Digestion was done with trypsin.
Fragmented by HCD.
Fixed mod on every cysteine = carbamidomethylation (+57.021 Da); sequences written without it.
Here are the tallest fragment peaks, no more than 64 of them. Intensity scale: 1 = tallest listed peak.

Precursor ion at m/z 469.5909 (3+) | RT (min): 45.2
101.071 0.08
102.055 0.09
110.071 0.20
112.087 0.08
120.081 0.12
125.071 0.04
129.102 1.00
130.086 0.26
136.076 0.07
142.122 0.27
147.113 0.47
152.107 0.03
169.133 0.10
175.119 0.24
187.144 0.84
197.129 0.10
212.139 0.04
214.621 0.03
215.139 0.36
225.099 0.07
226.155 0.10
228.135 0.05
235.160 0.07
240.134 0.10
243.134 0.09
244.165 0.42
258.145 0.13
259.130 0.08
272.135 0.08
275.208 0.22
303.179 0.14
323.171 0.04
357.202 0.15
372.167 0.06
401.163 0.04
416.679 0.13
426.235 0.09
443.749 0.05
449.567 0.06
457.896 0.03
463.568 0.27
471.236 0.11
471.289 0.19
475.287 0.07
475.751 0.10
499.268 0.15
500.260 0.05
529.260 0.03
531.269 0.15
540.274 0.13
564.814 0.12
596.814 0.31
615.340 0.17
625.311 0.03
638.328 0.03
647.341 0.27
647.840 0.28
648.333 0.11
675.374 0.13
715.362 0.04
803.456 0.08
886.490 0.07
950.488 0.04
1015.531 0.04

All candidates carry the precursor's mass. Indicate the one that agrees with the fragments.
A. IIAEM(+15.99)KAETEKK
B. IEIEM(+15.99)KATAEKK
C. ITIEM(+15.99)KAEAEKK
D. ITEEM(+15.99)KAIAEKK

C

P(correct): 99%
Fragment annotation:
- y1-H2O, 129.102
- a2, 187.144
- y1, 147.113
- b2, 215.139
- y10++, 596.814
- y11++ isotope, 647.840
- y11++, 647.341
- y1-NH3, 130.086
- y2, 275.208
- y11-CH4SO++, 615.340
- y9-H2O++, 531.269
- y9++, 540.274
- y6, 675.374
- y10-CH4SO++, 564.814
- y8++, 475.751
- b2-H2O, 197.129
- E immonium, 102.055
- y7, 803.456
- y4, 475.287
- y8-CH4SO++, 443.749
- y8, 950.488
- b6-NH3, 715.362
- int AEAE, 401.163
- y11-H2O++, 638.328